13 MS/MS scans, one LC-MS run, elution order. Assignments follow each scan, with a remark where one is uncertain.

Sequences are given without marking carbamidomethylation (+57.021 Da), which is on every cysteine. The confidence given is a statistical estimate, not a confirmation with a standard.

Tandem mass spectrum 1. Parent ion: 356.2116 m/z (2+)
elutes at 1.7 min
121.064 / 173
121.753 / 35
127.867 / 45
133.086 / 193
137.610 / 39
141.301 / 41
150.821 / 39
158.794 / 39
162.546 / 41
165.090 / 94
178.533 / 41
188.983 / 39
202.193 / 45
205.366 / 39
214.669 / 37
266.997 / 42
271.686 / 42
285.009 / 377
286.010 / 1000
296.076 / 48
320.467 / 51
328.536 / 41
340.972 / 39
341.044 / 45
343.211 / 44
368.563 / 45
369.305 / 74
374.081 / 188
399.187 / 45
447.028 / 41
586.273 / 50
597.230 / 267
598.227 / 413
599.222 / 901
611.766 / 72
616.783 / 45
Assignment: no confident match

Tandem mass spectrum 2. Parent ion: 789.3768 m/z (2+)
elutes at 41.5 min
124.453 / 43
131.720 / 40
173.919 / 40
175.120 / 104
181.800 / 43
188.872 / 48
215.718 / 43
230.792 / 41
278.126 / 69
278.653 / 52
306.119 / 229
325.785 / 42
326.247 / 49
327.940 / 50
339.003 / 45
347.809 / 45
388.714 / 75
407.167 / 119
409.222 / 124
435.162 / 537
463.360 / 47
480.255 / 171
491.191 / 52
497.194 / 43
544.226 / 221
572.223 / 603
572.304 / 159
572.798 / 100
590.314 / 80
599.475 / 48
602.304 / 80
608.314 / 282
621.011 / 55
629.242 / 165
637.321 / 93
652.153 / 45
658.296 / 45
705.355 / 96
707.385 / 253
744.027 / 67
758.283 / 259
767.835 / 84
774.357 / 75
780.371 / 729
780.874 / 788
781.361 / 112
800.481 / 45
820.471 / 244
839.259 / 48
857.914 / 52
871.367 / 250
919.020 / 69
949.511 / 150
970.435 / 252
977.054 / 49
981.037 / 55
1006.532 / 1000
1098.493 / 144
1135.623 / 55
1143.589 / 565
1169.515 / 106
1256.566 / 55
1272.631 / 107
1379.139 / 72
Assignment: (pyro)-QGHEHGELVQASFR
Certainty: 99%
Alternative assignments: none close
Interpreted peaks: 175.120 = y1, 278.126 = a3, 306.119 = b3, 407.167 = a4, 409.222 = y3, 435.162 = b4, 480.255 = y4, 544.226 = a5, 572.223 = b5, 572.304 = y10^2, 608.314 = y5, 629.242 = b6, 705.355 = y12^2, 707.385 = y6, 758.283 = b7, 780.371 = p-H2O^2, 780.874 = p-H2O^2 13C, 820.471 = y7, 871.367 = b8, 949.511 = y8, 970.435 = b9, 1006.532 = y9, 1098.493 = b10, 1143.589 = y10, 1256.566 = b12, 1272.631 = y11

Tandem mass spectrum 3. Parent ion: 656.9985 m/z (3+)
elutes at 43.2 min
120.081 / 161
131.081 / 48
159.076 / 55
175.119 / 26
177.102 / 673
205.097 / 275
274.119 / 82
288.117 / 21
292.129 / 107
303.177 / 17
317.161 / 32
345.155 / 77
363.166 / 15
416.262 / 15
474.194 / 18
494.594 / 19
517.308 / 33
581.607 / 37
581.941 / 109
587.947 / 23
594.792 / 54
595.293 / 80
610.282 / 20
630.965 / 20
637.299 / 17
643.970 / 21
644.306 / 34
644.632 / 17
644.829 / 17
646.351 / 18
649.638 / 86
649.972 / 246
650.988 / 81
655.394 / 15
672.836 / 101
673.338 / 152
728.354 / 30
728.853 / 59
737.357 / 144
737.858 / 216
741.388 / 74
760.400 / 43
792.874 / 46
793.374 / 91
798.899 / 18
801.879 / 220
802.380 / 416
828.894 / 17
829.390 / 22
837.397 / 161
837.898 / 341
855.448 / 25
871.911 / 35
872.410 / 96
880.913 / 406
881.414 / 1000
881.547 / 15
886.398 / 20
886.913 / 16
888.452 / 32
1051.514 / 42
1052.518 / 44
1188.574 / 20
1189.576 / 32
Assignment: QMLDPEISTANNPSAKPR
Certainty: 65%
Alternative assignments: none close
Interpreted peaks: 175.119 = y1, 650.988 = p-H2O^3, 655.394 = y6, 741.388 = y14^2, 798.899 = y15^2, 855.448 = y16^2

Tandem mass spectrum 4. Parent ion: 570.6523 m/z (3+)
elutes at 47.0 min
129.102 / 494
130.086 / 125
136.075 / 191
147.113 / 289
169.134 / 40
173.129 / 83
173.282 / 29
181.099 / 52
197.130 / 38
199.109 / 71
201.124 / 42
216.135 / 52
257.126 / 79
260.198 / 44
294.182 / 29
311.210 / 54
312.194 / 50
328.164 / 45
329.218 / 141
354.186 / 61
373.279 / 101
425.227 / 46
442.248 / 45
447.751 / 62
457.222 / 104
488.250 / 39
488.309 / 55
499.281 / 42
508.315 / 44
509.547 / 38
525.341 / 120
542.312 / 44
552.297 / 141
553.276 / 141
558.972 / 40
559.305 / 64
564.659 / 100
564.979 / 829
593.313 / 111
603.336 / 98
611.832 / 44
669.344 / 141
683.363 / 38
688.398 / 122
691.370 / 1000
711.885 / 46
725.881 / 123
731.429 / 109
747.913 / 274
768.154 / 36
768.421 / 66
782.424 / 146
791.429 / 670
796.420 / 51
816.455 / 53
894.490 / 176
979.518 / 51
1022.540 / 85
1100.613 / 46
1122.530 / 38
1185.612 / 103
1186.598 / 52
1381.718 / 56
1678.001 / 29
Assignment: KSLPVYQYKDDLLK
Certainty: 99%
Alternative assignments: none close
Interpreted peaks: 129.102 = y1-H2O, 130.086 = y1-NH3, 136.075 = imm Y, 147.113 = y1, 169.134 = internal PV-CO, 173.129 = internal SL-CO, 197.130 = internal PV, 199.109 = b2-NH3, 201.124 = internal SL, 216.135 = b2, 260.198 = y2, 311.210 = b3-H2O, 312.194 = b3-NH3, 329.218 = b3, 373.279 = y3, 447.751 = y7^2, 488.250 = internal PVYQ, 488.309 = y4, 508.315 = b5-NH3, 525.341 = b5, 564.659 = p-H2O^3, 564.979 = p-NH3^3, 593.313 = y9^2, 603.336 = y5, 611.832 = b10^2, 669.344 = b11^2, 688.398 = b6, 691.370 = y11^2, 725.881 = b12^2, 731.429 = y6, 747.913 = y12^2, 782.424 = b13^2, 791.429 = y13^2, 816.455 = b7, 894.490 = y7, 979.518 = b8, 1022.540 = y8, 1185.612 = y9, 1381.718 = y11

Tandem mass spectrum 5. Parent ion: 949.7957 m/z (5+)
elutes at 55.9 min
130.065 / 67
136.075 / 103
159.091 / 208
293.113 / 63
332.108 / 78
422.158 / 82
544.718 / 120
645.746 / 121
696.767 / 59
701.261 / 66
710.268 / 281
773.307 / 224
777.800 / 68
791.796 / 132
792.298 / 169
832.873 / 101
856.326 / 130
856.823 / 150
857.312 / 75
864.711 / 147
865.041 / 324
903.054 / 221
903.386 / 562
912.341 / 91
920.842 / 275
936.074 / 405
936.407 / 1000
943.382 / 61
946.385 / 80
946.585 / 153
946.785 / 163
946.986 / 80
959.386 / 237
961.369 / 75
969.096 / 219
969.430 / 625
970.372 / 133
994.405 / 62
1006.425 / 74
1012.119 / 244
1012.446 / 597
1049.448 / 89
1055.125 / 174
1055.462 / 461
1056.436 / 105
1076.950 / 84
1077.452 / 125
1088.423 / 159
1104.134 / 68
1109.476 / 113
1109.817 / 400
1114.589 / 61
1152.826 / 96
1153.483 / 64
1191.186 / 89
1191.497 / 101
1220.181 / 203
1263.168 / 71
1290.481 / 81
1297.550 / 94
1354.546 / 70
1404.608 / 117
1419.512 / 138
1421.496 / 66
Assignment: QRDEDEWESDEYEEVVDGSASHPIEEDSVSTDFQNHDYEK
Certainty: 90%
Alternative assignments: none close
Interpreted peaks: 136.075 = imm Y, 159.091 = imm W, 332.108 = internal ESD, 422.158 = internal EYE, 544.718 = b8^2, 645.746 = b10^2, 701.261 = b11-H2O^2, 710.268 = b11^2, 773.307 = b6, 791.796 = b12^2, 792.298 = b12^2 13C, 856.326 = b13^2, 856.823 = b13^2 13C, 864.711 = y23^3, 865.041 = y23^3 13C, 903.054 = y24^3, 903.386 = y24^3 13C, 912.341 = b14-NH3^2, 920.842 = b14^2, 936.074 = y25^3, 936.407 = y25^3 13C, 946.385 = p-NH3^5, 946.585 = p-NH3^5 13C, 946.785 = p-NH3^5 13C2, 946.986 = p-NH3^5 13C3, 959.386 = b7, 961.369 = b15-H2O^2, 969.096 = y26^3, 969.430 = y26^3 13C, 970.372 = b15^2, 1012.119 = y27^3, 1012.446 = y27^3 13C, 1055.125 = y28^3, 1055.462 = y28^3 13C, 1088.423 = b8, 1109.476 = y29^3, 1109.817 = y29^3 13C, 1290.481 = b10, 1419.512 = b11

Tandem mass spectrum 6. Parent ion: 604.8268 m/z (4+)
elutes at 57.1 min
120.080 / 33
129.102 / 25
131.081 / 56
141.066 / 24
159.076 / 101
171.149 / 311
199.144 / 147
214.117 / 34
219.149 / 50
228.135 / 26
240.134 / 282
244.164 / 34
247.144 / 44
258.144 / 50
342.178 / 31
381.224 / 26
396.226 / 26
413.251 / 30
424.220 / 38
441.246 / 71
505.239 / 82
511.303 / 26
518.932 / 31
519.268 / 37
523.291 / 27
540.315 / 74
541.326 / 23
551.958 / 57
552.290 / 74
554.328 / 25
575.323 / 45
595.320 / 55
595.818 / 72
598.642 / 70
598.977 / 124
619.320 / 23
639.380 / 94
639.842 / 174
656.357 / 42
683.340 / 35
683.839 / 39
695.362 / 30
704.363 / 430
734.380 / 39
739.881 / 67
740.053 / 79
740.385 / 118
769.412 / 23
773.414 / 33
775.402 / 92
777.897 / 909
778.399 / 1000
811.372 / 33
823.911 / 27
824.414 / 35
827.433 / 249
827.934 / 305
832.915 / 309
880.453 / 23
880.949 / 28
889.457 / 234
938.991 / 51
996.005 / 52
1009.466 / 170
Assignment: VVGGLNVLDALEKVPTNSNDHPK
Certainty: 99%
Alternative assignments: none close
Interpreted peaks: 129.102 = y1-H2O, 171.149 = a2, 199.144 = b2, 214.117 = internal VGG, 228.135 = internal GGL, 244.164 = y2, 342.178 = internal GGLN, 381.224 = y3, 505.239 = y9^2, 523.291 = b6-NH3, 540.315 = b6, 639.380 = b7, 683.340 = y12^2, 683.839 = y12^2 13C, 739.881 = y13^2, 740.053 = y21^3, 740.385 = y21^3 13C, 775.402 = y14^2, 811.372 = y7, 823.911 = y15-H2O^2, 824.414 = y15-H2O^2 13C, 832.915 = y15^2, 880.453 = y16-H2O^2, 880.949 = y16-NH3^2, 889.457 = y16^2, 938.991 = y17^2, 996.005 = y18^2, 1009.466 = y9

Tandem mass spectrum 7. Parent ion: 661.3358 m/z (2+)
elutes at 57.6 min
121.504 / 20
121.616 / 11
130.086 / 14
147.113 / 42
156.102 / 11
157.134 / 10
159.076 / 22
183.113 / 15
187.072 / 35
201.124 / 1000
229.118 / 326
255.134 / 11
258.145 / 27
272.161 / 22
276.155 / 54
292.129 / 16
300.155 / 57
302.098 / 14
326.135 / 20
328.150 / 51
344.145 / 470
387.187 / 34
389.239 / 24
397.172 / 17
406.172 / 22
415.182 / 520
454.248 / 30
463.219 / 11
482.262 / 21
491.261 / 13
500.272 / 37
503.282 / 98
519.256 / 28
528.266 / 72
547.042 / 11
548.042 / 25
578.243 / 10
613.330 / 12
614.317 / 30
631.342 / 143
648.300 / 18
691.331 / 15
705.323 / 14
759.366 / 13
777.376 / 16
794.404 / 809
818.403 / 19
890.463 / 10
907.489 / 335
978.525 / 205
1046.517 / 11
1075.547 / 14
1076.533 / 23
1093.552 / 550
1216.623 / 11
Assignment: DIDAIYQNIEK
Certainty: 99%
Alternative assignments: none close
Interpreted peaks: 130.086 = y1-NH3, 147.113 = y1, 159.076 = internal DA-CO, 187.072 = internal DA, 201.124 = a2, 229.118 = b2, 258.145 = y2-H2O, 276.155 = y2, 292.129 = internal YQ, 300.155 = internal IDA, 326.135 = b3-H2O, 344.145 = b3, 387.187 = a4, 389.239 = y3, 397.172 = b4-H2O, 406.172 = internal YQN, 415.182 = b4, 454.248 = y7^2, 463.219 = internal DAIY, 500.272 = a5, 503.282 = y4, 519.256 = internal IYQN, 528.266 = b5, 613.330 = y5-H2O, 614.317 = y5-NH3, 631.342 = y5, 691.331 = b6, 777.376 = y6-NH3, 794.404 = y6, 890.463 = y7-NH3, 907.489 = y7, 978.525 = y8, 1046.517 = b9, 1075.547 = y9-H2O, 1076.533 = y9-NH3, 1093.552 = y9

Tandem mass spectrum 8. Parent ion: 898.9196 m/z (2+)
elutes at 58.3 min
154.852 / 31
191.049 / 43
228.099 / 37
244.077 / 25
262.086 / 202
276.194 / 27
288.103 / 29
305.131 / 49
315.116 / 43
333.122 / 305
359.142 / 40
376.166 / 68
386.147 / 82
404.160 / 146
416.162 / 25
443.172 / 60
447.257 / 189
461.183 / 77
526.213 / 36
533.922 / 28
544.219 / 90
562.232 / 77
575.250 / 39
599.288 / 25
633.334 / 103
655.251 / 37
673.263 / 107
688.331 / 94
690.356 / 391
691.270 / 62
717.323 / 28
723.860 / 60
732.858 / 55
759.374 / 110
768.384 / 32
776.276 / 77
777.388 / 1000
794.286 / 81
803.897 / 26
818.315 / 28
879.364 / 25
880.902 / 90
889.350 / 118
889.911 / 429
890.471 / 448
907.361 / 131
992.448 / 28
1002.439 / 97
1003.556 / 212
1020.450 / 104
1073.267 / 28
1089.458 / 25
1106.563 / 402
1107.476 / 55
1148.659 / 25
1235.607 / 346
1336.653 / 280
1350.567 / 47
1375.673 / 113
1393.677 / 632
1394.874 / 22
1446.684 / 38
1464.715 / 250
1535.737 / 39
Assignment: no reliable match

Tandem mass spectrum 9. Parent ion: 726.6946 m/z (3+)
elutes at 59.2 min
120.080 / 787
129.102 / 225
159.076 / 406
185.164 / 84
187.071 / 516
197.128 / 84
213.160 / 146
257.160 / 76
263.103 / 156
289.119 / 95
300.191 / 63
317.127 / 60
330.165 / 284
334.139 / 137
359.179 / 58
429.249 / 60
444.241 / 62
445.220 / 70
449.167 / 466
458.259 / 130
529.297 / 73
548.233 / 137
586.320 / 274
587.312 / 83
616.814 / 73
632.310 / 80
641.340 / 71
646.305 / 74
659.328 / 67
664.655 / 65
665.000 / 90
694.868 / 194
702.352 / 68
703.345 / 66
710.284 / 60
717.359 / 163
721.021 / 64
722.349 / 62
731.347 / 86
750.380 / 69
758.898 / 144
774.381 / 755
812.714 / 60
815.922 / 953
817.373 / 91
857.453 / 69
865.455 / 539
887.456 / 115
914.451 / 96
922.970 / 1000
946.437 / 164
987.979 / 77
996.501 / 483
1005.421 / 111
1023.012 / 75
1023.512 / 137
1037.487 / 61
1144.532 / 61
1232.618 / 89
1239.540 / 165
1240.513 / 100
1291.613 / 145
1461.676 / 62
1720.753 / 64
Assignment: unidentified

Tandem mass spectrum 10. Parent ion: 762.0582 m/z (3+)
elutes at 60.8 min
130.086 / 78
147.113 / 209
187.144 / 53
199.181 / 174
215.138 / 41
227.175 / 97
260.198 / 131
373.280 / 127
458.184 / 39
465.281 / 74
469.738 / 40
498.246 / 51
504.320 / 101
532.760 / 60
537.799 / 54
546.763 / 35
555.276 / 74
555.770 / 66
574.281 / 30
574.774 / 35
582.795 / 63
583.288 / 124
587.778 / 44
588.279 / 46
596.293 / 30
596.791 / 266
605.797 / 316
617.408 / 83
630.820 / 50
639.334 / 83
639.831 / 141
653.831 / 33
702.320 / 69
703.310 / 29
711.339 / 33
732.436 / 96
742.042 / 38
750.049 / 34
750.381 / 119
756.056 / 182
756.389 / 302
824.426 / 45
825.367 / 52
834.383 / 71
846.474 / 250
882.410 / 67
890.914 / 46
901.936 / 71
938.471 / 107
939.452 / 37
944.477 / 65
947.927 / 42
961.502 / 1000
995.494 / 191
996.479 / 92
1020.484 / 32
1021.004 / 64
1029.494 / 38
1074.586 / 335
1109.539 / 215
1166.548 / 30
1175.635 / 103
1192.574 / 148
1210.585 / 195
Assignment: no confident match

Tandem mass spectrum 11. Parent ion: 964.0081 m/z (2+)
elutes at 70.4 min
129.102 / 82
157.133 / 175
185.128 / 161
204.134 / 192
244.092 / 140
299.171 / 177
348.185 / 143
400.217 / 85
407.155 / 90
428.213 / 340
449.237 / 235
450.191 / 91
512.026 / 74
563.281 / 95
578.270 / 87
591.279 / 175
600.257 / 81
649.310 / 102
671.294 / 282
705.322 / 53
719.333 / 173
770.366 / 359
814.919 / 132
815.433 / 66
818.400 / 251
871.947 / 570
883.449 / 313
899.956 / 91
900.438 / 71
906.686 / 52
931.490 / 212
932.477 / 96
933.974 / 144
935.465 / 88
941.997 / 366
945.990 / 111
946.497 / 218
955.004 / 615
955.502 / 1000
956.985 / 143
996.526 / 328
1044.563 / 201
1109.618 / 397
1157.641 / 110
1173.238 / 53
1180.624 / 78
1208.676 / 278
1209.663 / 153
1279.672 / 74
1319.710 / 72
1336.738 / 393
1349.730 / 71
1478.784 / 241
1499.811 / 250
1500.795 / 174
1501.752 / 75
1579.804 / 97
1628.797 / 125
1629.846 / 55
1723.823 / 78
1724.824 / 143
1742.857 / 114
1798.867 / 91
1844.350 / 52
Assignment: no reliable match

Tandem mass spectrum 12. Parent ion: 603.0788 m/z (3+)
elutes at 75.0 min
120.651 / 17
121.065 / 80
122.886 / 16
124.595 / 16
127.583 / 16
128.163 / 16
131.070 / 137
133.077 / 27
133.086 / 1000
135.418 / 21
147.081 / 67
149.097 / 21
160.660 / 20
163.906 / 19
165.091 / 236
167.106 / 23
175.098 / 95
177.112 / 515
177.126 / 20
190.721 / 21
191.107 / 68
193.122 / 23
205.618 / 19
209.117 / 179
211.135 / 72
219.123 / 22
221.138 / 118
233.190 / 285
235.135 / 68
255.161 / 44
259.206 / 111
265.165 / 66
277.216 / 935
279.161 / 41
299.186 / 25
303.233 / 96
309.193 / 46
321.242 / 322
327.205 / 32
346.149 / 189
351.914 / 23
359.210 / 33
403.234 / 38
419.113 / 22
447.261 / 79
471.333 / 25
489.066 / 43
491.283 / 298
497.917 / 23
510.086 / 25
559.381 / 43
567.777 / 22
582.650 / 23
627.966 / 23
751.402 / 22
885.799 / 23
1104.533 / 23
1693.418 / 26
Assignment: unknown

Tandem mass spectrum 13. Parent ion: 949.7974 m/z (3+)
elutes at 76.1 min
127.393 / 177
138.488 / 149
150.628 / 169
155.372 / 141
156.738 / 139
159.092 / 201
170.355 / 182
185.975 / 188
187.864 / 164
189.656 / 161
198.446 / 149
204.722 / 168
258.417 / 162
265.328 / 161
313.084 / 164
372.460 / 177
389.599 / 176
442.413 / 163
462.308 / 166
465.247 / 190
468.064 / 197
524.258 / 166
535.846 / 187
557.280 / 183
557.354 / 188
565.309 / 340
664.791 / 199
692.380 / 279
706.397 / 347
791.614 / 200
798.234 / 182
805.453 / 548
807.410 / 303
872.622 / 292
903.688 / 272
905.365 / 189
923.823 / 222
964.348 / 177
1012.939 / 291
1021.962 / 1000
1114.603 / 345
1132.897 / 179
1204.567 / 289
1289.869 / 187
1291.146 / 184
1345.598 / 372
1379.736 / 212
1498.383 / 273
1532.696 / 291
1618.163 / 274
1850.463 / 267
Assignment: IQGFFLVPEEGVWNYNFNGASFSPK
Certainty: 60%
Alternative assignments: none close
Interpreted peaks: 159.092 = imm W, 465.247 = internal GFFL, 565.309 = y5, 664.791 = y12-NH3^2, 706.397 = b6, 805.453 = b7, 807.410 = y8, 1021.962 = y18^2, 1345.598 = y12

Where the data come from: The sample is from Schizosaccharomyces pombe. Tandem affinity purification of Cwf28-TAP complexes; DTT reduction, iodoacetamide alkylation, overnight trypsin digestion, C18 microtip cleanup; nanoLC C18 60-min gradient on Orbitrap Elite, DDA Top15 HCD; technical duplicates; MaxQuant iBAQ. Sample conditions: strain: h- cwf28-TAP::KanMX4; genotype: Cwf28 C-terminally TAP-tagged; material: tandem affinity purification eluate from cells; treatment: bait: Cwf28-TAP; medium: YE + 5S, 32 °C; extract: tandem affinity purification, tryptic digest. Proteins were cut into peptides with trypsin. Fragmentation was carried out by HCD, with LTQ Orbitrap Elite as the instrument.